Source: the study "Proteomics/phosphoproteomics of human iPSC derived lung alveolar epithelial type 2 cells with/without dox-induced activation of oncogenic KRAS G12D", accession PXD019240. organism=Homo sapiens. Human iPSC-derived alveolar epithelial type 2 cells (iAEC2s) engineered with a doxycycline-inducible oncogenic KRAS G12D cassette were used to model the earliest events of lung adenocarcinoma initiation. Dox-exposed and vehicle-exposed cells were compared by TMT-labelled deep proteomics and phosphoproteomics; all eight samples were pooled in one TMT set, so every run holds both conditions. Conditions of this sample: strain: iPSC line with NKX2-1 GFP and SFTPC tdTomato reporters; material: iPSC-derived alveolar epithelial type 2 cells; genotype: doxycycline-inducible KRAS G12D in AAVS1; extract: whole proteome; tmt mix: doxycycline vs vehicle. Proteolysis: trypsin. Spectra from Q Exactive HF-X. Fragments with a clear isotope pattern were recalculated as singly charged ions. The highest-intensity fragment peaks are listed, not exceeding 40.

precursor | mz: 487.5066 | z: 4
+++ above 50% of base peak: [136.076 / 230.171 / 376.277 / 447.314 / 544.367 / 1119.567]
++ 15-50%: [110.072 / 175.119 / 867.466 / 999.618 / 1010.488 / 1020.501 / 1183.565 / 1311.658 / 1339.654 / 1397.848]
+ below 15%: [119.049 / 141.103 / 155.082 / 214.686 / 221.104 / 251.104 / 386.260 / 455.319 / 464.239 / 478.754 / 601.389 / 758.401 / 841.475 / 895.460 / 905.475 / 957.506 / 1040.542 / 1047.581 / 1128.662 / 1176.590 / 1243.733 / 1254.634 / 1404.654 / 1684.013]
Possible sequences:
1. YDREM(+15.99)K(+229.16)DYGPAK(+229.16) - 90%
Mods: oxidation on M5, a TMT 6/10/11-plex tag on K6 and a TMT 6/10/11-plex tag on K12 | Theoretical neutral mass: 1945.9973 Da | Error: -0.0 ppm | Bond coverage: 5 of 11 | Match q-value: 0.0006 | Source protein: High mobility group protein B3 (HMGB3, O15347) | Protein positions: 71-82 | Measured neutral mass: 1945.997 Da | Stretches of unproven order: Y1-D7
Fragment matches:
m/z 136.076: imm. Y
m/z 155.082: internal GP
m/z 230.171: cleaved tag
m/z 251.104: a2
m/z 376.277: y1
m/z 447.314: y2
m/z 544.367: y3
m/z 601.389: y4
m/z 1119.567: b7-CH4SO
m/z 1183.565: b7
m/z 1339.654: b9-CH4SO